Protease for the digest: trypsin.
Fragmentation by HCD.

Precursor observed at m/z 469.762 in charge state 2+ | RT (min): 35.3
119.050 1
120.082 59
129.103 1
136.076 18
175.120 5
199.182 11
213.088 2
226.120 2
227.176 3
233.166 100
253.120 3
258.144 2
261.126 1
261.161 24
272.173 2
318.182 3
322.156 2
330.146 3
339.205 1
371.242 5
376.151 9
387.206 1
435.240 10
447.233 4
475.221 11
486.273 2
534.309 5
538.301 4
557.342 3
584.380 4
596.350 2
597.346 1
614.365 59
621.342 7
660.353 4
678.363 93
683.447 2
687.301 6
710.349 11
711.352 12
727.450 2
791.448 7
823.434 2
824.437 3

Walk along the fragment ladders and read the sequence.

The 2+ precursor at m/z 469.762 corresponds to a neutral mass of 937.509 Da.

Take water plus a proton (19.018) as the start and read the y series from the C-terminus:
y1 175.120: +156.102 = R
y2 322.156: +147.036 = M(+15.99)
y3 435.240: +113.084 = L/I
y4 534.309: +99.069 = V
y5 621.342: +87.033 = S
y6 678.363: +57.021 = G
y7 791.448: +113.085 = L/I
Subtract the last y ion from the whole peptide (MH+): 147.07 = F

Reading from the N-terminal end, the b series starts at a proton (1.007):
b2 261.161: +260.154 = a gap that could be F + L/I
b3 318.182: +57.021 = G

FLGSVIM(+15.99)R, calculated mass 937.506 Da, is the peptide that was matched. The masses do not tell L from I, so that choice is not read from the ladders.

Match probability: 0.99
Marked peaks: y1 +R 175.120 | y2 +M(+15.99) 322.156 | y3 +I 435.240 | y4 +V 534.309 | y5 +S 621.342 | y6 +G 678.363 | y7 +L 791.448 | b2 +FL 261.161 | b3 +G 318.182 | y3-64 371.242 | y5-64 557.342 | y6-64 614.365 | y6-18 660.353 | y7-64 727.450 | b4-18 387.206 | b5-18 486.273 | a2 233.166 | LGS internal 258.144 | IM(+15.99) internal 261.126 | Imm-F 120.082